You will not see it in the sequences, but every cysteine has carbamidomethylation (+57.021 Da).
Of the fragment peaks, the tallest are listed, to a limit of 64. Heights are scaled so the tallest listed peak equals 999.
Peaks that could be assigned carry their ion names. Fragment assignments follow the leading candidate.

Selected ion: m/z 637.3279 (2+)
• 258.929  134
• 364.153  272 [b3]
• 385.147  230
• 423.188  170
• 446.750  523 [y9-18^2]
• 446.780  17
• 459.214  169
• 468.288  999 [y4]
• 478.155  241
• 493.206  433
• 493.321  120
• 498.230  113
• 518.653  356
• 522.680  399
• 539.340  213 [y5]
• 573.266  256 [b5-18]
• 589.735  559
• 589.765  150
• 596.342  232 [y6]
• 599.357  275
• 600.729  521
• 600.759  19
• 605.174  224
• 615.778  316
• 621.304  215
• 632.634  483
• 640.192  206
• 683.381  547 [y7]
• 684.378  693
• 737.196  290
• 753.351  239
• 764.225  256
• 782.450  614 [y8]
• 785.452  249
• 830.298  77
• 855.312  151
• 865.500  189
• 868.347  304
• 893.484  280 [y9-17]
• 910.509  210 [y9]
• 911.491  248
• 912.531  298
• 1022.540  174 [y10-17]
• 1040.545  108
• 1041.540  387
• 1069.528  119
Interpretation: SFEQVSGAPVPR (confidence 0.99)
Monoisotopic mass: 1272.6463 Da
Matched intensity: 33%
From protein: Hyccin (Hycc1, Q6P9N1)
Position in protein: 453-464
Neutral mass: 1272.641 Da
Stretches of unproven order: S1-E3, P9-R12

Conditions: Species sampled: Mus musculus. The study maps the interaction partners of the meiotic protein TESMIN in mouse testicular germ cells. Transgenic mice expressing TESMIN fused to BioID2 or TurboID, on Tesmin knockout or heterozygous backgrounds, were compared with wild type. Anti-FLAG immunoprecipitation and streptavidin pull-down of biotinylated proteins were followed by mass spectrometry; biotin was supplied in culture medium or by injection. enzyme=trypsin. The experiment used timsTOF Pro as its mass spectrometer.